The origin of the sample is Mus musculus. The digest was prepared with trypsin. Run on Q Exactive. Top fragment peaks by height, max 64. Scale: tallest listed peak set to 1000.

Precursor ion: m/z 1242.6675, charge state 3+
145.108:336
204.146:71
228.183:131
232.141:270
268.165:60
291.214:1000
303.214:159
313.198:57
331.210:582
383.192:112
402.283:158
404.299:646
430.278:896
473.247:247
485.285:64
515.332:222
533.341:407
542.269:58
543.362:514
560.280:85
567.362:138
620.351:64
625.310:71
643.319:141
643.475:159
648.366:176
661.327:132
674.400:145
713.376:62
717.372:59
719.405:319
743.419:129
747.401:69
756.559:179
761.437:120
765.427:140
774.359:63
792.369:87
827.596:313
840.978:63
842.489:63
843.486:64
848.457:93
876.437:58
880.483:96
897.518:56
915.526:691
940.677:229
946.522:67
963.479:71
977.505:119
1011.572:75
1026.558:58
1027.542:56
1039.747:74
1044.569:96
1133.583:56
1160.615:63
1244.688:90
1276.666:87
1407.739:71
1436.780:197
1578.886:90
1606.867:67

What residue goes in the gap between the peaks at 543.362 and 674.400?
Taking the difference yields 131.038, in agreement with methionine (M), residue mass 131.040.

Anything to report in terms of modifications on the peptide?
Yes. To be listed: an iTRAQ 4-plex tag on the N-terminus, an iTRAQ 4-plex tag on K19 and an iTRAQ 4-plex tag on K30.

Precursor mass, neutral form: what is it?
3724.981 Da [(m/z − 1.00728) × 3].

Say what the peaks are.
tag ion: 145.11
a1: 204.15
b1: 232.14
int(GIP): 268.17
y1: 291.21
a2: 303.21
b2-H2O: 313.20
b2: 331.21
int(PDGI): 383.19
a3: 402.28
y2: 404.30
b3: 430.28
int(PDK(itraq4)): 485.29
y3-H2O: 515.33
y3: 533.34
b4: 543.36
y4: 648.37
b5: 674.40
int(PMPDK(itraq4)): 713.38
y5: 719.41
b6-H2O: 743.42
b13^2: 747.40
b6: 761.44
int(PDK(itraq4)YSL): 848.46
int(PMPDK(itraq4)Y): 876.44
b7-H2O: 880.48
y7-H2O: 897.52
y7: 915.53
y14^2: 946.52
b8: 1011.57
y8-H2O: 1026.56
y8-NH3: 1027.54
y8: 1044.57
y10: 1244.69
b21-NH3^2: 1276.67
y11: 1407.74
b12: 1436.78
a14: 1578.89
b14: 1606.87

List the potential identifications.
(itraq4)-SVVLMSHLGRPDGIPMPDK(itraq4)YSLEPVADELK(itraq4)
Match confidence: 0.99